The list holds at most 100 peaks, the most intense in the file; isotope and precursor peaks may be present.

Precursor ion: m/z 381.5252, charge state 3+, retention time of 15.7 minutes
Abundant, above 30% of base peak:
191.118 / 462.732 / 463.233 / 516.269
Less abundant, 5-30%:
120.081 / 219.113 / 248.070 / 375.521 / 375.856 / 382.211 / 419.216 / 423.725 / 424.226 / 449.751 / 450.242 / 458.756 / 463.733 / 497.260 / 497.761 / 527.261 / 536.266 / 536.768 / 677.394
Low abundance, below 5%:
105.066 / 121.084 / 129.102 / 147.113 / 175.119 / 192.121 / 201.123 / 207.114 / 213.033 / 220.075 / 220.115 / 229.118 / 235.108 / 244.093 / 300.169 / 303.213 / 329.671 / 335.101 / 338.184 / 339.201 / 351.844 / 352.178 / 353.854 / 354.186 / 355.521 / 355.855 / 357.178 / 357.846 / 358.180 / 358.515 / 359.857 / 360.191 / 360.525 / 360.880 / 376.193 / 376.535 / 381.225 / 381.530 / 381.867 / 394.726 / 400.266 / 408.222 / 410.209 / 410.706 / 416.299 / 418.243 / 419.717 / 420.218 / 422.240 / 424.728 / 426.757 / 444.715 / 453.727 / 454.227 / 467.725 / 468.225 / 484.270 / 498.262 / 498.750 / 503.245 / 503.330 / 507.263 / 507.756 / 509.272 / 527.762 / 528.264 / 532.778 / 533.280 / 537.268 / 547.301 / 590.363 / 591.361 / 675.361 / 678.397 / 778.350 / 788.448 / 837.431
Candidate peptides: {"AFSC[Carbamidomethyl]SSSIRK": 0.99}
Modified residues: carbamidomethylation on C4
Formula: C47H79N15O16S
Calculated monoisotopic mass: 1141.5550 Da
Error: -1.1 ppm
Share of listed intensity explained: 68%
What each peak is:
| m/z | ion |
|---|---|
| 147.113 | y1 |
| 303.213 | y2 |
| 416.299 | y3 |
| 503.330 | y4 |
| 590.363 | y5 |
| 677.394 | y6 |
| 339.201 | y6++ |
| 837.431 | y7 |
| 419.216 | y7++ |
| 462.732 | y8++ |
| 536.266 | y9++ |
| 357.846 | y9+++ |
| 219.113 | b2 |
| 129.102 | y1-H2O |
| 410.209 | y7-H2O++ |
| 410.706 | y7-NH3++ |
| 453.727 | y8-H2O++ |
| 527.261 | y9-H2O++ |
| 191.118 | a2 |
| 375.521 | parent-H2O+++ |
| 201.123 | int SI |
| 207.114 | int FS-CO |
| 220.075 | int SC[Carbamidomethyl]-CO |
| 235.108 | int FS |
| 248.070 | int SC[Carbamidomethyl] |
| 335.101 | int SC[Carbamidomethyl]S |
| 120.081 | immonium F |
| 121.084 | immonium F iso1 |
| 192.121 | a2 iso1 |
| 220.115 | b2 iso1 |
| 358.180 | y9+++ iso1 |
| 358.515 | y9+++ iso2 |
| 375.856 | parent-H2O+++ iso1 |
| 376.193 | parent-H2O+++ iso2 |
| 419.717 | y7++ iso1 |
| 420.218 | y7++ iso2 |
| 454.227 | y8-H2O++ iso1 |
| 463.233 | y8++ iso1 |
| 463.733 | y8++ iso2 |
| 527.762 | y9-H2O++ iso1 |
| 528.264 | y9-H2O++ iso2 |
| 536.768 | y9++ iso1 |
| 537.268 | y9++ iso2 |
| 591.361 | y5 iso1 |
| 678.397 | y6 iso1 |

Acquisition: Recorded for this sample: run type: standard. Fragmented by HCD. Source: synthetic peptides.